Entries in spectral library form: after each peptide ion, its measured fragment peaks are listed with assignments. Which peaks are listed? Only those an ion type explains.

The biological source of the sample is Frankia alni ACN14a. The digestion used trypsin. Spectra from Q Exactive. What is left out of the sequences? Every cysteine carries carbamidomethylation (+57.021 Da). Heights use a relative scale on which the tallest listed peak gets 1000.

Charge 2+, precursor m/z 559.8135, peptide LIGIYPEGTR
84.045,46 = immonium E-H2O
86.097,966 = immonium L/I
136.076,107 = immonium Y
143.118,97 = int IG-CO
171.112,57 = int IG
175.119,173 = y1
199.181,979 = a2
227.176,296 = b2
280.146,55 = y5 2+
284.197,352 = b3
333.188,144 = y3
334.175,51 = int GIY
361.677,51 = y6 2+
462.229,27 = y4
542.253,50 = y5-NH3
705.319,37 = y6-NH3
722.348,468 = y6
835.431,79 = y7
892.453,1000 = y8
Match confidence: 0.99

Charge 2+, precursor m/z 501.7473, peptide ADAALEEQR
86.097,1000 = immonium L/I
159.076,198 = a2
175.119,742 = y1
187.072,444 = b2
258.109,461 = b3
303.177,189 = y2
561.264,390 = y4
674.346,510 = y5
745.391,313 = y6
816.421,195 = y7
Match confidence: 0.99